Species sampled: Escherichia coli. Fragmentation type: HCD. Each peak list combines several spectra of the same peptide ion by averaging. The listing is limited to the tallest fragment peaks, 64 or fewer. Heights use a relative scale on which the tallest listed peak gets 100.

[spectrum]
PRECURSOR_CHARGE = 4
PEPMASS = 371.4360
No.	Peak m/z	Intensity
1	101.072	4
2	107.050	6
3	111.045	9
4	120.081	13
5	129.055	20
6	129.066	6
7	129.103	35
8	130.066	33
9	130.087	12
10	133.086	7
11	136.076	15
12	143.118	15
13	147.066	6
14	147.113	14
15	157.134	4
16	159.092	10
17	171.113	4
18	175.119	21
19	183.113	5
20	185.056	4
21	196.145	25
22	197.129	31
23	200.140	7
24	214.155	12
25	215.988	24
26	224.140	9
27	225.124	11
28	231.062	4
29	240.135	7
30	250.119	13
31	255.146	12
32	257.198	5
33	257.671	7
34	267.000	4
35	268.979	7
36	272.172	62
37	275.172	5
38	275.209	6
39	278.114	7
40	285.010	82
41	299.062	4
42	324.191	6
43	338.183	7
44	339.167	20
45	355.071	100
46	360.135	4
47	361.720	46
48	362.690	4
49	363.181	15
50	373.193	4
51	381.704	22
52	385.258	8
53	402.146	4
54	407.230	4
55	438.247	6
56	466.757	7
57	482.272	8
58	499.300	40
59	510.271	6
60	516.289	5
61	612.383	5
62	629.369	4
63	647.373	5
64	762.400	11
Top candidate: NYWSGLDDEKKK
Match probability: 0.99
Modified residues: none
Chemical formula: C66H99N17O22
Share of listed intensity explained: 21%
Order not fixed by the main ion series: N1-Y2, D8-K10
Interpreted peaks:
129.103	y1-H2O
381.704	y6(2+)
136.076	imm Y
147.113	y1
250.119	a2
130.087	y1-NH3
762.400	y6
159.092	imm W
466.757	y8(2+)
257.671	y4-H2O(2+)
278.114	b2
510.271	y9(2+)
438.247	y7(2+)
275.209	y2
324.191	y5(2+)
647.373	y5
257.198	y2-H2O
629.369	y5-H2O
373.193	y6-NH3(2+)